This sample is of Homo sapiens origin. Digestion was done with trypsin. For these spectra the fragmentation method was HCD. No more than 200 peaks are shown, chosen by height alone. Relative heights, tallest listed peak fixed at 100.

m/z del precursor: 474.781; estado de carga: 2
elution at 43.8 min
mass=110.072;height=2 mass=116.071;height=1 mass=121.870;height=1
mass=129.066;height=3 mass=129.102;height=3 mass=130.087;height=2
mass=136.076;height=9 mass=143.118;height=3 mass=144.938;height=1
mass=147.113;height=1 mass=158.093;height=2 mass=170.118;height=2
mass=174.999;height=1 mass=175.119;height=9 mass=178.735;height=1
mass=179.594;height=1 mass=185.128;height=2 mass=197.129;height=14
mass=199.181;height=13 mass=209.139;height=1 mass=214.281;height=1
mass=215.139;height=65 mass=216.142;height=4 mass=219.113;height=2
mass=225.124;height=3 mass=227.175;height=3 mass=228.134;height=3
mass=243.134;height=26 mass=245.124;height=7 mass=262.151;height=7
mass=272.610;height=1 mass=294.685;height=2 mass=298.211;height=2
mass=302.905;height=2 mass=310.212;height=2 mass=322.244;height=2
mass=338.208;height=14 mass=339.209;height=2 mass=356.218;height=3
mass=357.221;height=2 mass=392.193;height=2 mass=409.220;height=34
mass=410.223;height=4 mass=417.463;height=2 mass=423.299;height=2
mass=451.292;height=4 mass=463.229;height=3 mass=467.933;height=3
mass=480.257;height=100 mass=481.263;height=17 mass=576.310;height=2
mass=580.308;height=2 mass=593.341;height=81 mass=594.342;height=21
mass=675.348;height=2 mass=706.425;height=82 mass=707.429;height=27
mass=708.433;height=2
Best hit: EILLAFSR (firm)
Mods: none; Monoisotopic mass: 947.5440 Da; Matched intensity: 88%; Organism: Homo sapiens; Residues the ladder does not order: E1-I2
Matched peaks: 480.26 -> y4 | 706.43 -> y6 | 593.34 -> y5 | 215.14 -> a2 | 409.22 -> y3 | 707.43 -> y6 13C | 243.13 -> b2 | 594.34 -> y5 13C | 481.26 -> y4 13C | 338.21 -> b3-H2O | 199.18 -> IL-CO internal | 175.12 -> y1 | 245.12 -> y2-NH3 | 262.15 -> y2 | 216.14 -> a2 13C | 410.22 -> y3 13C | 451.29 -> b4-H2O | 227.18 -> IL internal | 463.23 -> y4-NH3 | 356.22 -> b3 | 225.12 -> b2-H2O | 339.21 -> b3-H2O 13C | 392.19 -> y3-NH3 | 708.43 -> y6 13C2 | 158.09 -> y1-NH3 | 298.21 -> LLA internal | 576.31 -> y5-NH3 | 219.11 -> AF internal | 185.13 -> LA internal